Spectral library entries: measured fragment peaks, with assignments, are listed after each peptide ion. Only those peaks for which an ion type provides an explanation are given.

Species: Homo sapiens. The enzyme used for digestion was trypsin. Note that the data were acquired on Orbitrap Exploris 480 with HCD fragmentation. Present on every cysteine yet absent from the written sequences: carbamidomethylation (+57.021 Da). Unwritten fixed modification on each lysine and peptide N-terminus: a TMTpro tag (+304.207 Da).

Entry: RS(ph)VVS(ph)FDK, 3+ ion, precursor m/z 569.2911
	mz 120.081 intensity 22 (Imm-F)
	mz 231.162 intensity 25 (b1++)
	mz 265.672 intensity 76 (b2-H3PO4++)
	mz 305.215 intensity 57 (intact tag)
	mz 314.661 intensity 50 (b2++)
	mz 315.206 intensity 67 (b3-H3PO4++)
	mz 448.241 intensity 27 (b5-H3PO4++)
	mz 451.320 intensity 100 (y1)
	mz 536.632 intensity 43 (p-H3PO4+++)
	mz 566.347 intensity 46 (y2)
	mz 713.418 intensity 29 (y3)
	mz 782.438 intensity 46 (y4-H3PO4)
	mz 881.512 intensity 24 (y5-H3PO4)
Assignment confidence: 0.99

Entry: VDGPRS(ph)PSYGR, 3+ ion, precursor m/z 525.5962
	mz 112.087 intensity 17 (Imm-R-NH3)
	mz 136.076 intensity 18 (Imm-Y)
	mz 158.092 intensity 13 (y1-NH3)
	mz 175.119 intensity 31 (y1)
	mz 232.140 intensity 11 (y2)
	mz 305.215 intensity 14 (intact tag)
	mz 404.283 intensity 19 (b1)
	mz 449.757 intensity 21 (b6-H3PO4++)
	mz 479.746 intensity 99 (y9-H3PO4++)
	mz 492.934 intensity 22 (p-H3PO4+++)
	mz 493.268 intensity 25 (p-H3PO4+++ iso1)
	mz 519.310 intensity 82 (b2)
	mz 528.736 intensity 24 (y9++)
	mz 537.260 intensity 18 (y10-H3PO4++)
	mz 576.331 intensity 21 (b3)
	mz 579.289 intensity 100 (y5)
	mz 648.308 intensity 24 (y6-H3PO4)
Assignment confidence: 0.90

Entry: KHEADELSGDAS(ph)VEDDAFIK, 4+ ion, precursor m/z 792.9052
	mz 110.071 intensity 7 (Imm-H)
	mz 120.081 intensity 25 (Imm-F)
	mz 305.214 intensity 7 (intact tag)
	mz 440.247 intensity 11 (b6+++)
	mz 451.320 intensity 100 (y1)
	mz 477.941 intensity 6 (b7+++)
	mz 502.312 intensity 9 (b3++)
	mz 537.831 intensity 6 (b4++)
	mz 564.304 intensity 18 (b10+++)
	mz 564.404 intensity 71 (y2)
	mz 595.344 intensity 24 (b5++)
	mz 659.866 intensity 34 (b6++)
	mz 711.472 intensity 31 (y3)
	mz 716.408 intensity 32 (b7++)
	mz 750.920 intensity 9 (b8-H2O++)
	mz 759.924 intensity 16 (b8++)
	mz 779.432 intensity 6 (b9-H2O++)
	mz 782.510 intensity 7 (y4)
	mz 788.435 intensity 11 (b9++)
	mz 845.949 intensity 44 (b10++)
	mz 881.467 intensity 11 (b11++)
	mz 915.977 intensity 35 (b12-H3PO4++)
	mz 965.509 intensity 11 (b13-H3PO4++)
	mz 1012.563 intensity 5 (y6)
Assignment confidence: 0.99

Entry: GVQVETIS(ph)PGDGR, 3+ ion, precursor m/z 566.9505
	mz 175.119 intensity 5 (y1)
	mz 232.140 intensity 36 (y2)
	mz 285.635 intensity 4 (y6-H3PO4++)
	mz 305.215 intensity 7 (intact tag)
	mz 342.179 intensity 4 (y7-H3PO4++)
	mz 362.236 intensity 23 (b1)
	mz 404.189 intensity 8 (y4)
	mz 433.309 intensity 9 (a2)
	mz 461.304 intensity 67 (b2)
	mz 484.215 intensity 4 (y5-NH3)
	mz 501.241 intensity 44 (y5)
	mz 561.366 intensity 9 (a3)
	mz 570.263 intensity 32 (y6-H3PO4)
	mz 589.363 intensity 100 (b3)
	mz 660.436 intensity 5 (a4)
	mz 668.241 intensity 4 (y6)
	mz 683.346 intensity 19 (y7-H3PO4)
	mz 688.431 intensity 25 (b4)
	mz 784.394 intensity 29 (y8-H3PO4)
	mz 817.472 intensity 13 (b5)
	mz 900.509 intensity 6 (b6-H2O)
	mz 913.438 intensity 17 (y9-H3PO4)
	mz 1012.507 intensity 8 (y10-H3PO4)
Assignment confidence: 0.99